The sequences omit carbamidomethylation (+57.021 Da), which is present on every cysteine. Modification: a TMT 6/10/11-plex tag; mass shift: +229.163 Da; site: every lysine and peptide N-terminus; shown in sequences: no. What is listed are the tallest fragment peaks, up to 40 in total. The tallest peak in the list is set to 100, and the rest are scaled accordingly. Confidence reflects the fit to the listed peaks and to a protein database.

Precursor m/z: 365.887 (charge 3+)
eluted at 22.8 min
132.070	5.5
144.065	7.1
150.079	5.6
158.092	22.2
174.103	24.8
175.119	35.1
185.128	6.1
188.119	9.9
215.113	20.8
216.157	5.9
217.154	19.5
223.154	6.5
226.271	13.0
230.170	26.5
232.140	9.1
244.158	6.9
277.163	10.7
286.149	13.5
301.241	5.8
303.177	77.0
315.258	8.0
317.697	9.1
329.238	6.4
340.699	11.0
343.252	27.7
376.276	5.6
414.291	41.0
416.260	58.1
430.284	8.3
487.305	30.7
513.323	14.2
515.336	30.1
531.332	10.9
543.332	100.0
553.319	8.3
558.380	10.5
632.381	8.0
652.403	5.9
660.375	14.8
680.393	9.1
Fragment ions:
y1 +R: 175.12
y2 +G: 232.14
y3 +A: 303.18
y4 +I: 416.26
y5 +H: 553.32
y5++: 277.16
b1 +I: 343.25
b2 +A: 414.29
b3 +E: 543.33
b4 +H: 680.39
b4++: 340.70
y1-NH3: 158.09
y2-NH3: 215.11
y3-NH3: 286.15
a1: 315.26
a3: 515.34
internal-IA: 185.13
intact tag: 230.17
Interpretation: IAEHIAGR
Reliability: 99%
PTMs: only the fixed ones | Intensity explained: 69% | Bonds covered: 7 of 7 | Taxon: Homo sapiens | Precursor neutral mass: 1094.639 Da

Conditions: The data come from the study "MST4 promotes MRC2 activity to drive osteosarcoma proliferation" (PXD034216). Sample species: Homo sapiens. The sample: strain: SaOS-2; material: osteosarcoma cells; tmt mix: MST4 overexpression and empty vector control, three replicates each. Digest: trypsin. Acquisition details: instrument Orbitrap Fusion, fragmentation HCD.